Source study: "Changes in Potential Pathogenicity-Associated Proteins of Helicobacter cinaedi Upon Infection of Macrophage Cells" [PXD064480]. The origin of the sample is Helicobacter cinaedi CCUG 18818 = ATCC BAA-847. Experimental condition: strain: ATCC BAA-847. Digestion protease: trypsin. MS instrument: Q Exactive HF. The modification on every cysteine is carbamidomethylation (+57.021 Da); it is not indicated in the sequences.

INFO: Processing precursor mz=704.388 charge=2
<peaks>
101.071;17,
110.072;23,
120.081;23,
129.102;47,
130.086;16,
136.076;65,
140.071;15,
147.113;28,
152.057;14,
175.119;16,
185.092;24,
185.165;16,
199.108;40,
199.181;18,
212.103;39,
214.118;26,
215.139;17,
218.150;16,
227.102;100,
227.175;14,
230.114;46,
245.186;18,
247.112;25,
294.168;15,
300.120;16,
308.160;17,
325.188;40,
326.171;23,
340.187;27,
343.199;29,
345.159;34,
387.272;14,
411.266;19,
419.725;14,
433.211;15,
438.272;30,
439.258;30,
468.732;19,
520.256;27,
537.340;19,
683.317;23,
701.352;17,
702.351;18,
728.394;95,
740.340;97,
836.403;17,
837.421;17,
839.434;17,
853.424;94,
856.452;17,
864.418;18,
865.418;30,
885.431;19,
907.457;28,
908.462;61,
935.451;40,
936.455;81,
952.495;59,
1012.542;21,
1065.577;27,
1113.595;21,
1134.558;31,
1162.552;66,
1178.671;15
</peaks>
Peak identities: 147.113 [y1], 218.150 [y2], 520.256 [y5], 683.317 [y6], 740.340 [y7], 853.424 [y8], 952.495 [y9], 1065.577 [y10], 1178.671 [y11], 230.114 [b2], 343.199 [b3], 129.102 [y1-H2O], 130.086 [y1-NH3], 836.403 [y8-NH3], 212.103 [b2-H2O], 325.188 [b3-H2O], 326.171 [b3-NH3], 438.272 [b4-H2O], 439.258 [b4-NH3], 537.340 [b5-H2O], 101.071 [a1], 199.181 [internal LL-CO], 215.139 [internal TL], 227.175 [internal LL], 136.076 [immonium Y]
Leading candidate: QTLLVIGYGNMAK
Match confidence: secure
Not ruled out: none close
PTMs: none
Chemical formula: C63H106N16O18S
Monoisotopic mass: 1406.7592 Da
Source protein: Pyrroline-5-carboxylate reductase (proC, A0AAI8ML00)
Organism: Helicobacter cinaedi
Observed mass: 1406.761 Da
Order not shown by the fragments: Q1-T2, G9-M11